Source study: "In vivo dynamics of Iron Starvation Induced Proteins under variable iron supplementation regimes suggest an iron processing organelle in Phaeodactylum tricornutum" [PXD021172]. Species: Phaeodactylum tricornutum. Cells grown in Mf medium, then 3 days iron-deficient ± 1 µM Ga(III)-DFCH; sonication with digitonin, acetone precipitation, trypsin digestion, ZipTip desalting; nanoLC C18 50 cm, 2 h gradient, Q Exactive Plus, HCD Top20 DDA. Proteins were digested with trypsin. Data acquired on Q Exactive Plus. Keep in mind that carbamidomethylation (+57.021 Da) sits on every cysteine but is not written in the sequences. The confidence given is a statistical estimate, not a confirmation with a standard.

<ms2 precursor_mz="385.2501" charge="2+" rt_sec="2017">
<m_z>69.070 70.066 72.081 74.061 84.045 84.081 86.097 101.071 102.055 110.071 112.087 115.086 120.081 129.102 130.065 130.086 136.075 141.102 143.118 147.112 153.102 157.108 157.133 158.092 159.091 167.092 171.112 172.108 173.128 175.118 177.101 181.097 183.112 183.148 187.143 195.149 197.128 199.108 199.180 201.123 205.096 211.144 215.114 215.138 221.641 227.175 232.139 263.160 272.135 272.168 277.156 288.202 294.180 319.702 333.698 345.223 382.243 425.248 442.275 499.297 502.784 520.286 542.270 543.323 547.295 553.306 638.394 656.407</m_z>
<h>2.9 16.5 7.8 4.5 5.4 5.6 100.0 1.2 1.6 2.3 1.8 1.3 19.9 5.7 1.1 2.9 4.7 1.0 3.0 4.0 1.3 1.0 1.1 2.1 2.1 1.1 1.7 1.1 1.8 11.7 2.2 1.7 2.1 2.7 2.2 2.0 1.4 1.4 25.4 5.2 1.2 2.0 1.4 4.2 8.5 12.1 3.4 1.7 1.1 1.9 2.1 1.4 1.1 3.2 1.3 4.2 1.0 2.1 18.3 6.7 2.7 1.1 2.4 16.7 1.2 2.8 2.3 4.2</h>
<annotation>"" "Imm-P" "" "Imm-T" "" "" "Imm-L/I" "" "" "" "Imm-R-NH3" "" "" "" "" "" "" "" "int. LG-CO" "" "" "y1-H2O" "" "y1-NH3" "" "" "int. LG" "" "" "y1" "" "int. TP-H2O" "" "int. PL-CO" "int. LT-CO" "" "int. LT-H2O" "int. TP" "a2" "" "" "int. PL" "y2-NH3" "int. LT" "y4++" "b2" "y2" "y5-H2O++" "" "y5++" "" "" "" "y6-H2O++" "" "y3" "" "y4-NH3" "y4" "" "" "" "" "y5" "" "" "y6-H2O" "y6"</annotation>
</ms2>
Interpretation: ILTPLGR
P(correct): 0.99
Close rivals: -
PTMs: none
Calculated monoisotopic mass: 768.4858 Da
Precursor mass error: -0.2 ppm
From protein: Serine/threonine-protein phosphatase PGAM5, mitochondrial (PHATRDRAFT_37201, B7G2E8)
Species: Phaeodactylum tricornutum
Observed mass: 768.486 Da
Order not fixed by the main ion series: none